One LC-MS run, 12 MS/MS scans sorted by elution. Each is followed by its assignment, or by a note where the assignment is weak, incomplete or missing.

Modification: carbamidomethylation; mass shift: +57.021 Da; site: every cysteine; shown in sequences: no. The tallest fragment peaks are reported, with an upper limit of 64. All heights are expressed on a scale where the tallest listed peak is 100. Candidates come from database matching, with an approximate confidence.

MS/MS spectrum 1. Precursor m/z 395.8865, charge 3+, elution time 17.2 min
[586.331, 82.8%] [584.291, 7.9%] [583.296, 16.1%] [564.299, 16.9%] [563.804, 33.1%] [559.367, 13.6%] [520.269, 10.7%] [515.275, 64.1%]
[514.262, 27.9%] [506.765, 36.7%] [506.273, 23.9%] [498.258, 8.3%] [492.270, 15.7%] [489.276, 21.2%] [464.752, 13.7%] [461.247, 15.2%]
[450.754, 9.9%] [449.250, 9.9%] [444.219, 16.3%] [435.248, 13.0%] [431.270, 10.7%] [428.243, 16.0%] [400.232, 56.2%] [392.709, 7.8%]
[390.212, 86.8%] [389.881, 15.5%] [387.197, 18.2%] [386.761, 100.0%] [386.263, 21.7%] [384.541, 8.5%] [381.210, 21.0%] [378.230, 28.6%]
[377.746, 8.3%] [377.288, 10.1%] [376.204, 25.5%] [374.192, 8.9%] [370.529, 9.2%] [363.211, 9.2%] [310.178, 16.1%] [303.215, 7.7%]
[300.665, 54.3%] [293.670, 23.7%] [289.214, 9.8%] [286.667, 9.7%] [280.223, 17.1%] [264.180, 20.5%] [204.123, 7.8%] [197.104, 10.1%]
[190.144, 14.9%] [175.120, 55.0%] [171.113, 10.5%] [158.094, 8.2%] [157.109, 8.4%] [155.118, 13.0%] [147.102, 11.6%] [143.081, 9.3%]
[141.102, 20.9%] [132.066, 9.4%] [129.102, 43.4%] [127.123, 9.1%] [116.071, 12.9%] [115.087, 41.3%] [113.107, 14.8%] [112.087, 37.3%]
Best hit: RTEGRPSVQR
Match probability: 55%
Next best: RTEGRPTVNR (35%)
The evidence is split between these peptides.
Peak annotations for the first candidate:
175.12: y1
489.28: y4
586.33: y5
293.67: y5^2
400.23: y7^2
464.75: y8^2
515.28: y9^2
387.20: b3
444.22: b4
300.67: b5^2
392.71: b7^2
506.27: b9^2
157.11: y1-H2O
158.09: y1-NH3
363.21: y6-NH3^2
506.77: y9-NH3^2
583.30: b5-NH3
389.88: prec-H2O^3
390.21: prec-NH3^3
112.09: Imm-R-NH3

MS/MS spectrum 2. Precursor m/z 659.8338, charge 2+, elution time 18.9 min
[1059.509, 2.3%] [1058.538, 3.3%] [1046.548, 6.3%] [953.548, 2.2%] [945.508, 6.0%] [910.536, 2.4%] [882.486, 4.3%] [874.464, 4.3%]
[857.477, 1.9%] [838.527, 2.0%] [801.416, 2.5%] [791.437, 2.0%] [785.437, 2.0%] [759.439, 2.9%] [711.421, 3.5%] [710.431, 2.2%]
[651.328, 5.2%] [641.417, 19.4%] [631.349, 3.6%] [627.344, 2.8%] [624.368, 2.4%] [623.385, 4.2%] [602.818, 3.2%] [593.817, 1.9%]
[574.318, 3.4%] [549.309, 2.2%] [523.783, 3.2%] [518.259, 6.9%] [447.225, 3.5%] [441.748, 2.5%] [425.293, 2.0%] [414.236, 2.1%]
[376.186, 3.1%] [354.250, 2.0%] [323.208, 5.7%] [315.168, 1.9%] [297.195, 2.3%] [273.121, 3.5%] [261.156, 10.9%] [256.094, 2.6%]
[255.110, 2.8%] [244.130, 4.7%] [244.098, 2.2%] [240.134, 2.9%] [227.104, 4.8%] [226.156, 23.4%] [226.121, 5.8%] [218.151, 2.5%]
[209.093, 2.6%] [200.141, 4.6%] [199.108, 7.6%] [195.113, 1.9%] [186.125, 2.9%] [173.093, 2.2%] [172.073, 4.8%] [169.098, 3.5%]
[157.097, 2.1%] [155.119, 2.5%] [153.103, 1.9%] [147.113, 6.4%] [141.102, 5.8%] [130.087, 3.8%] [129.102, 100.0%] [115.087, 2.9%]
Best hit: NGTTADKIAADNK
Match probability: 99%
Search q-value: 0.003
Peak annotations:
147.11: y1
261.16: y2
376.19: y3
447.23: y4
518.26: y5
631.35: y6
759.44: y7
874.46: y8
945.51: y9
1046.55: y10
523.78: y10^2
602.82: y12^2
172.07: b2
273.12: b3
801.42: b8
1058.54: b11
129.10: y1-H2O
130.09: y1-NH3
244.13: y2-NH3
593.82: y12-H2O^2
255.11: b3-H2O
256.09: b3-NH3
651.33: prec-NH3^2
315.17: internal ADK

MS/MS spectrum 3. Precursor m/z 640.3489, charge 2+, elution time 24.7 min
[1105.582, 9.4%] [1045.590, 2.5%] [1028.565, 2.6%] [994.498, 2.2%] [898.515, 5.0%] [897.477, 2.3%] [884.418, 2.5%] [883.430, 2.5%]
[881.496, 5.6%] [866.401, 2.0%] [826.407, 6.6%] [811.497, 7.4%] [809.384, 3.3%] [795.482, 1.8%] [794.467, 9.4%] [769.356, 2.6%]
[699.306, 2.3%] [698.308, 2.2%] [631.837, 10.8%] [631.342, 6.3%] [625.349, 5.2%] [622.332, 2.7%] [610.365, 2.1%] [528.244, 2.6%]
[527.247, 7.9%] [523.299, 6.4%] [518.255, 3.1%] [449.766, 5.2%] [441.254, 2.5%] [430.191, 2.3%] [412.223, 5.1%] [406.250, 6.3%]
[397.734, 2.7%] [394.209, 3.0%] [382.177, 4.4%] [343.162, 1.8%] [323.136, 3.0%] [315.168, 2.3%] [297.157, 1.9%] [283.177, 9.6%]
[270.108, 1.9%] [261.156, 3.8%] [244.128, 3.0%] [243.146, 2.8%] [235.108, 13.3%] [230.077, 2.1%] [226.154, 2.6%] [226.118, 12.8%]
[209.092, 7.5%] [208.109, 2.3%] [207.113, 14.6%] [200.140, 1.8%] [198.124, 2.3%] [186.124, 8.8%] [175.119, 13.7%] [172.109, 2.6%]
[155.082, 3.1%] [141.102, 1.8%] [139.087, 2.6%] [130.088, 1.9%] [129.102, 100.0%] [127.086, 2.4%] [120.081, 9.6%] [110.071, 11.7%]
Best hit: SFFSPSPARKR
Match probability: 90%
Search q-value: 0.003
Peak annotations:
175.12: y1
811.50: y7
406.25: y7^2
898.52: y8
449.77: y8^2
1045.59: y9
523.30: y9^2
235.11: b2
382.18: b3
1105.58: b10
794.47: y7-NH3
397.73: y7-NH3^2
881.50: y8-NH3
441.25: y8-NH3^2
1028.57: y9-NH3
207.11: a2
631.34: prec-H2O^2
631.84: prec-NH3^2
120.08: Imm-F

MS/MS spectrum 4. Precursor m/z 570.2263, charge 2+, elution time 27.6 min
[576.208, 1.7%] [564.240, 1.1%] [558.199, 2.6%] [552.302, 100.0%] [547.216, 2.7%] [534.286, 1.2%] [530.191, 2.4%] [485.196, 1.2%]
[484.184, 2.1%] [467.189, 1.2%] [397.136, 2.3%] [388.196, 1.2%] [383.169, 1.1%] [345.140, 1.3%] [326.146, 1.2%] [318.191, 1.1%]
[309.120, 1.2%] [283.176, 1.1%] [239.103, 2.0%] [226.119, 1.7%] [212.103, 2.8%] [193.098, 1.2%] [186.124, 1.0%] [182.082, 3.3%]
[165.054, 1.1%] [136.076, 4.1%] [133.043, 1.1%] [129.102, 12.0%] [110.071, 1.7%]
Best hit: QTDCAPNNGY
Match probability: 90%
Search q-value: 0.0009
Peak annotations:
182.08: y1
239.10: y2
467.19: y4
564.24: y5
345.14: b3
576.21: b5
547.22: y5-NH3
212.10: b2-H2O
558.20: b5-H2O
133.04: Imm-C(cam)
136.08: Imm-Y

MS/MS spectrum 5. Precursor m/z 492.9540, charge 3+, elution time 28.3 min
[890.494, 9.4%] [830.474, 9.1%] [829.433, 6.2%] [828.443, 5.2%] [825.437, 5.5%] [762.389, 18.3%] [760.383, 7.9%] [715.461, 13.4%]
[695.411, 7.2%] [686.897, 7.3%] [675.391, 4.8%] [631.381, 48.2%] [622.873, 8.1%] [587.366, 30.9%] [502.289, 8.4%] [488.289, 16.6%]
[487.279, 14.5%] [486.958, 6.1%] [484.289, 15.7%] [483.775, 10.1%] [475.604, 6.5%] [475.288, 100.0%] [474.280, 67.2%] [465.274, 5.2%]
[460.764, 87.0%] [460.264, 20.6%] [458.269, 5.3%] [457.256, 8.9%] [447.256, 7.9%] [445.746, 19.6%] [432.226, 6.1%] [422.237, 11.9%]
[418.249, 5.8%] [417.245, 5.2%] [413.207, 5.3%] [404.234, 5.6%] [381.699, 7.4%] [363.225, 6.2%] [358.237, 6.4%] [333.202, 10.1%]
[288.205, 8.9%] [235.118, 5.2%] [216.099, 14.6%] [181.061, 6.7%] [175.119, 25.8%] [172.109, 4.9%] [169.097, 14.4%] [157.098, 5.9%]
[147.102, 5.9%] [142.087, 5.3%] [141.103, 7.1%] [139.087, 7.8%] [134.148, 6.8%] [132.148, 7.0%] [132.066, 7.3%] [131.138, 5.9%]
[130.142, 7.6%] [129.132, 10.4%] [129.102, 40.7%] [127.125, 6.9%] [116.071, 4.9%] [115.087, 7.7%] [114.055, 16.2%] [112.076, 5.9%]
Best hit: SQFRKDKIWLR
Match probability: 99%
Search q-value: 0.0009
Peak annotations:
175.12: y1
288.21: y2
474.28: y3
587.37: y4
715.46: y5
358.24: y5^2
631.38: y9^2
695.41: y10^2
216.10: b2
762.39: b6
381.70: b6^2
890.49: b7
445.75: b7^2
502.29: b8^2
457.26: y3-NH3
622.87: y9-NH3^2
686.90: y10-NH3^2
487.28: prec-NH3^3

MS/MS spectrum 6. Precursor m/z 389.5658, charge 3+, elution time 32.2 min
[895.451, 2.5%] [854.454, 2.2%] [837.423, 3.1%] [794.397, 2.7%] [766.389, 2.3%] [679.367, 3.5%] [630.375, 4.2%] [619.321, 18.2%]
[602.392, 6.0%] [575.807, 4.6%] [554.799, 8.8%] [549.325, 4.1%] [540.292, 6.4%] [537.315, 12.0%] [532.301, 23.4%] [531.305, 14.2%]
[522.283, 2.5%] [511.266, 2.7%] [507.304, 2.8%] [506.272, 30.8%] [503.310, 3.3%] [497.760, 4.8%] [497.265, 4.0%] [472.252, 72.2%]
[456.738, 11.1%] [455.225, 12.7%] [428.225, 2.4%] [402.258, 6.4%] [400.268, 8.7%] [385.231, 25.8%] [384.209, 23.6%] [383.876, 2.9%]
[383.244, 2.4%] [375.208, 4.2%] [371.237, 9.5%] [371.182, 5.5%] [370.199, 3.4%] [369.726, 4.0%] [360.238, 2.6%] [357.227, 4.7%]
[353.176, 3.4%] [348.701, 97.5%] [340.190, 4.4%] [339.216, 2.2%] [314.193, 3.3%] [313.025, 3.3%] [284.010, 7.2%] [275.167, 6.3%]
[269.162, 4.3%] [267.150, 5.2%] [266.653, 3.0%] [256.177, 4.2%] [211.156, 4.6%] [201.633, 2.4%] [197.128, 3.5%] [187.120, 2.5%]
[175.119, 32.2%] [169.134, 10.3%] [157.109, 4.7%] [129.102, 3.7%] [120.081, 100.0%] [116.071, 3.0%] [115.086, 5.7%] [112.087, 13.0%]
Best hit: RFLGGVFSKR
Match probability: 85%
Next best: none of these (15%)
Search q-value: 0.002
Peak annotations:
175.12: y1
537.32: y4
269.16: y4^2
531.31: b5
630.38: b6
157.11: y1-H2O
503.31: a5
112.09: Imm-R-NH3
120.08: Imm-F

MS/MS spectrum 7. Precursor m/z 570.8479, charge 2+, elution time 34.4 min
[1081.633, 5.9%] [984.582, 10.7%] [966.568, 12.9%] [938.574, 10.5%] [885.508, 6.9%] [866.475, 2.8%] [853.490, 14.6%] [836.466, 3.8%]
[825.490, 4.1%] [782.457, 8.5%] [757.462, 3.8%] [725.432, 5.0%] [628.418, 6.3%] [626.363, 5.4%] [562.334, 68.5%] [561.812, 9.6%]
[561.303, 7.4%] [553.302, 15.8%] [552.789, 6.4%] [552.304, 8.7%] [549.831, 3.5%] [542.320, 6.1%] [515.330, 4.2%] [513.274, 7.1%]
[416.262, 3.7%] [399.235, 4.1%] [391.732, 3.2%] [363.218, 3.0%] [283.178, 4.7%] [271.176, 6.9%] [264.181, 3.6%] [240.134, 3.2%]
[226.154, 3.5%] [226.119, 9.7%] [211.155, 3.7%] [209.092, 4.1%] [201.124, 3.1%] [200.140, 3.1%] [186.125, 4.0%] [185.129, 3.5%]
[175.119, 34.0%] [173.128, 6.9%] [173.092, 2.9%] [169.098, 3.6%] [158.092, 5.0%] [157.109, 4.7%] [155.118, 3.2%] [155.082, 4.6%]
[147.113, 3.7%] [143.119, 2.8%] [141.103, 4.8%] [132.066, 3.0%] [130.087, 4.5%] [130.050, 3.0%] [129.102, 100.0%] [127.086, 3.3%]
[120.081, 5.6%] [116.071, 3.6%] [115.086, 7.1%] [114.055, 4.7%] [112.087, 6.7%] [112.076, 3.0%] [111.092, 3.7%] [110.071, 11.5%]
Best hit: RVQEIVGALR
Match probability: 99%
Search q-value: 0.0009
Peak annotations:
175.12: y1
416.26: y4
515.33: y5
628.42: y6
757.46: y7
885.51: y8
984.58: y9
513.27: b4
626.36: b5
725.43: b6
363.22: b6^2
782.46: b7
391.73: b7^2
853.49: b8
966.57: b9
157.11: y1-H2O
158.09: y1-NH3
271.18: y2-NH3
399.24: y4-NH3
836.47: b8-NH3
825.49: a8
938.57: a9
562.33: prec-NH3^2
185.13: internal AL
112.09: Imm-R-NH3

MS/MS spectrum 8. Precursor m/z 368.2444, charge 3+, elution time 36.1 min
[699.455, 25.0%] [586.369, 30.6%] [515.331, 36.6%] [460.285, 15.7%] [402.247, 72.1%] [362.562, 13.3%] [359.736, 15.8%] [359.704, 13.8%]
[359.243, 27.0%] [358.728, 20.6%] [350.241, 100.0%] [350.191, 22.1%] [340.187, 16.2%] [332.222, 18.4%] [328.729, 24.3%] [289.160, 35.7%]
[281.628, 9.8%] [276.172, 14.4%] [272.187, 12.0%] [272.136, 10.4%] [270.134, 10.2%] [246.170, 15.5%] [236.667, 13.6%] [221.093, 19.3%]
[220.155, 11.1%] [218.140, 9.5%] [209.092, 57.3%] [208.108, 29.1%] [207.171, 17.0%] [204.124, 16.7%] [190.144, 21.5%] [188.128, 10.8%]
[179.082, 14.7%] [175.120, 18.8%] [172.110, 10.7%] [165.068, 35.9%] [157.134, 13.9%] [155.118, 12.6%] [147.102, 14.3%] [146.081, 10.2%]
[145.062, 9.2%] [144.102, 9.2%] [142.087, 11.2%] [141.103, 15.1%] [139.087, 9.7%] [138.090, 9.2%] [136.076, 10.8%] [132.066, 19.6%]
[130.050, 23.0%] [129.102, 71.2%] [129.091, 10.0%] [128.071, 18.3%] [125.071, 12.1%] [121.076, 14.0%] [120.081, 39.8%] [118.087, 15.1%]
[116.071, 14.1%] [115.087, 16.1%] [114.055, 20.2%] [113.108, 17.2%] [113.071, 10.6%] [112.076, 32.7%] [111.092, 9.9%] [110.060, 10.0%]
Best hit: KFKLALINR
Match probability: 90%
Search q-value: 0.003
Peak annotations:
175.12: y1
289.16: y2
402.25: y3
515.33: y4
586.37: y5
699.46: y6
276.17: b2
272.14: y2-NH3
362.56: prec-NH3^3
120.08: Imm-F

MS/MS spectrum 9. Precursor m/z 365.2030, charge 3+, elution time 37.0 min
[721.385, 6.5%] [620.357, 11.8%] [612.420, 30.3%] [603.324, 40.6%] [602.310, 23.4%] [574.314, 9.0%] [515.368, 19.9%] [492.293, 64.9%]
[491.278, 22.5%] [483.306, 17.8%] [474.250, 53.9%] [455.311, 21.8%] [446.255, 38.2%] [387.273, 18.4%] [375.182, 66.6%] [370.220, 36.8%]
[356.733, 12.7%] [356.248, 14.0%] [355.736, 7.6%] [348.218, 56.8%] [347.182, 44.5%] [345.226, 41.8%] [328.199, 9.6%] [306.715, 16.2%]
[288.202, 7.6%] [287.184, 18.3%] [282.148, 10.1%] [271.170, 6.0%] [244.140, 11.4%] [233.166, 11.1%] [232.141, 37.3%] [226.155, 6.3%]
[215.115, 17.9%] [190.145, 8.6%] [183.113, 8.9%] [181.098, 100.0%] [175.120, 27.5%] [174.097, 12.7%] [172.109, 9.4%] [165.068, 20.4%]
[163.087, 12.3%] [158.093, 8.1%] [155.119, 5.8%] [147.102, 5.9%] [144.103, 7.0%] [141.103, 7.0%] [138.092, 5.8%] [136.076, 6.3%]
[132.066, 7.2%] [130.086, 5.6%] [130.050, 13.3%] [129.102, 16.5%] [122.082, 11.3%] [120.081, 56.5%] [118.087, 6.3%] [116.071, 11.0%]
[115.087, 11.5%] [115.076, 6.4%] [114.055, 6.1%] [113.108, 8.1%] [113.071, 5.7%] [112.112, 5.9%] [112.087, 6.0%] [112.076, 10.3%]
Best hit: RSMVQFIGR
Match probability: 99%
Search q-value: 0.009
Peak annotations:
175.12: y1
232.14: y2
345.23: y3
492.29: y4
620.36: y5
244.14: b2
375.18: b3
474.25: b4
602.31: b5
158.09: y1-NH3
215.12: y2-NH3
328.20: y3-NH3
603.32: y5-NH3
347.18: a3
446.26: a4
574.31: a5
112.09: Imm-R-NH3
120.08: Imm-F
Likely co-fragmented peptide: RVNIPKVLR (3+, m/z 365.58): y2 288.20, b3 370.22, y3 387.27, b4 483.31, y4 515.37, y5 612.42

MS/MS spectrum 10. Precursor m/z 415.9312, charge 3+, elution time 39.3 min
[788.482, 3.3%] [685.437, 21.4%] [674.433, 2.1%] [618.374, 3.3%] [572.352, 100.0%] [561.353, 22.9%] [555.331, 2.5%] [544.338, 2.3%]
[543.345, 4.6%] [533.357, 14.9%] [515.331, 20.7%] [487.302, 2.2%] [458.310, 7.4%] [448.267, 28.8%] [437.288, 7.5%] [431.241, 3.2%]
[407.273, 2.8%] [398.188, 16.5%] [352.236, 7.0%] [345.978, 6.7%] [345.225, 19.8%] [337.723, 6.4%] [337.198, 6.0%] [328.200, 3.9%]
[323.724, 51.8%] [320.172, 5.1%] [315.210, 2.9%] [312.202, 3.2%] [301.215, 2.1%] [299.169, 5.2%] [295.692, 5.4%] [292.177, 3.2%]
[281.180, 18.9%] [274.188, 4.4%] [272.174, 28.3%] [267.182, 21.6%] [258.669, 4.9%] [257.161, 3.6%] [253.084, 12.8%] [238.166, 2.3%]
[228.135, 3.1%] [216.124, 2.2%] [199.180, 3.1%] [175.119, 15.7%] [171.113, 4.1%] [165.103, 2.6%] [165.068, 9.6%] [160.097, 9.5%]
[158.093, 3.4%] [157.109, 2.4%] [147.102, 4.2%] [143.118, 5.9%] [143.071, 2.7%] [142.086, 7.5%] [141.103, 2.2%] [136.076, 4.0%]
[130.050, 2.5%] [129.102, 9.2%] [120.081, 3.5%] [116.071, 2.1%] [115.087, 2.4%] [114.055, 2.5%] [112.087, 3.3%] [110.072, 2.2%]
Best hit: RYKLLGGLAVR
Match probability: 99%
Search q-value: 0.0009
Peak annotations:
175.12: y1
274.19: y2
345.23: y3
458.31: y4
515.33: y5
572.35: y6
685.44: y7
320.17: b2
448.27: b3
561.35: b4
281.18: b4^2
674.43: b5
337.72: b5^2
788.48: b7
157.11: y1-H2O
158.09: y1-NH3
257.16: y2-NH3
328.20: y3-NH3
555.33: y6-NH3
431.24: b3-NH3
216.12: b3-NH3^2
543.35: b4-H2O
272.17: b4-H2O^2
292.18: a2
533.36: a4
143.12: internal LG-CO
171.11: internal LG
228.14: internal LGG
299.17: internal GGLA
112.09: Imm-R-NH3
136.08: Imm-Y

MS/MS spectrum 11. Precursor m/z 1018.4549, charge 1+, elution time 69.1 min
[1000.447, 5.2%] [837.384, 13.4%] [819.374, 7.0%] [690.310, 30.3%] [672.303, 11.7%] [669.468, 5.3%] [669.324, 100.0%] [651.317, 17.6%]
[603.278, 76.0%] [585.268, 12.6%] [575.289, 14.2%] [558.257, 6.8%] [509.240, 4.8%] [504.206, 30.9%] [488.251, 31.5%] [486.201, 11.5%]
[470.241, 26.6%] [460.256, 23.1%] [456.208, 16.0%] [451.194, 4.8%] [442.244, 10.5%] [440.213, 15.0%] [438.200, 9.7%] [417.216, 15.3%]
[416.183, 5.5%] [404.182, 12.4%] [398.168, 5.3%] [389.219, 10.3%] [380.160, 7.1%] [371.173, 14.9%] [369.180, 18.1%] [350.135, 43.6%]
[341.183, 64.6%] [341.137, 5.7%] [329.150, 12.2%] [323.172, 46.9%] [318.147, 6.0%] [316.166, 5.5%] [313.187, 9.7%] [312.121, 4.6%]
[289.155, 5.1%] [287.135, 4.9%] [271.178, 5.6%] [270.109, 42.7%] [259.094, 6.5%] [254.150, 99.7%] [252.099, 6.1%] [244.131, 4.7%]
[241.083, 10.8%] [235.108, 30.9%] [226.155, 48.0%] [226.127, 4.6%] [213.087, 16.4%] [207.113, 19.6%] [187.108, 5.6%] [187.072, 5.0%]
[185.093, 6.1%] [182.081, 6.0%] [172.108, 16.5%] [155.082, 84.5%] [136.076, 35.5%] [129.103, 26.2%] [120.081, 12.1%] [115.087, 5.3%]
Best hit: YADPGVSFY
Match probability: 99%
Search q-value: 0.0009
Peak annotations:
182.08: y1
329.15: y2
416.18: y3
669.32: y6
235.11: b2
350.14: b3
504.21: b5
603.28: b6
690.31: b7
837.38: b8
398.17: y3-H2O
651.32: y6-H2O
486.20: b5-H2O
585.27: b6-H2O
672.30: b7-H2O
819.37: b8-H2O
207.11: a2
1000.45: prec-H2O
244.13: internal GVS
254.15: internal PGV
270.11: internal DPG
341.18: internal PGVS
369.18: internal DPGV
488.25: internal PGVSF
120.08: Imm-F
136.08: Imm-Y

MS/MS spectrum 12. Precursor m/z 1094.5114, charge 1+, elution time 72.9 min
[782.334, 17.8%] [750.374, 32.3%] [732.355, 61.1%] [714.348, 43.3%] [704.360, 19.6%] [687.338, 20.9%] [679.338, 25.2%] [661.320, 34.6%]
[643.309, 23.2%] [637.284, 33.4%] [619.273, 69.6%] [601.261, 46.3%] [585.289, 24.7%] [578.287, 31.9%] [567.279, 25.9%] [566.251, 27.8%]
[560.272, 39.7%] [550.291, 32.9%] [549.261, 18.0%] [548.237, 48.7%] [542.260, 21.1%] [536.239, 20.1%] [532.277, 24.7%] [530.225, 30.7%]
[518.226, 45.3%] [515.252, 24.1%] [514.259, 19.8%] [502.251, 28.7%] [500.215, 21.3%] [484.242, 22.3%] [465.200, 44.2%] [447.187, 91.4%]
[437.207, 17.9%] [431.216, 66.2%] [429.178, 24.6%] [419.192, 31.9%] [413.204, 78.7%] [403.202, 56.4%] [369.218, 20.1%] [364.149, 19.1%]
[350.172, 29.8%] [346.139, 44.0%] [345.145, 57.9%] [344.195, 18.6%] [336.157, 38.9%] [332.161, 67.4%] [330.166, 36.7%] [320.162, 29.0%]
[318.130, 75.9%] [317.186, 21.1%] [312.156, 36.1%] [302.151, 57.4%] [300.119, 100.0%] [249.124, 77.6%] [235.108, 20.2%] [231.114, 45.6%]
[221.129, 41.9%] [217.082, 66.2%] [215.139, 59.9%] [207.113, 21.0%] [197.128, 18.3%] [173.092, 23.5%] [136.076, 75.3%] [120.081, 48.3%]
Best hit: LTDTFTAYY
Match probability: 99%
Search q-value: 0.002
Peak annotations:
345.15: y2
215.14: b2
330.17: b3
431.22: b4
578.29: b5
679.34: b6
750.37: b7
413.20: b4-H2O
560.27: b5-H2O
661.32: b6-H2O
732.36: b7-H2O
550.29: a5
300.12: internal TDT-H2O
302.15: internal FTA-H2O
318.13: internal TDT
320.16: internal FTA
332.16: internal TFT-H2O
336.16: internal TAY
350.17: internal TFT
465.20: internal TDTF
120.08: Imm-F
136.08: Imm-Y

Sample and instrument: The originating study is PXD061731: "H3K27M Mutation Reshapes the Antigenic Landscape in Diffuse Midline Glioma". The sample was sourced from Homo sapiens. The study asks how the H3K27M histone mutation shapes HLA class I peptide presentation in paediatric diffuse midline glioma. Patient-derived H3K27M-mutant cell lines and isogenic lines with the mutant allele knocked out were profiled by immunopeptidomics, basal and after IFN-gamma stimulation. This subset holds the untreated BT245 parental and knockout samples, each as two acetonitrile fraction pools. Cell pellets lysed in CHAPS buffer; HLA-I complexes immunoprecipitated with W6/32 on magnetic protein A beads; acid elution, C18 cleanup, stepwise acetonitrile fractions pooled into three pools; nanoLC C18 90-min gradient, Orbitrap Exploris 480 DDA, HCD. Note that the peptides were measured with no protease digestion. Fragmentation: HCD; instrument: Orbitrap Exploris 480.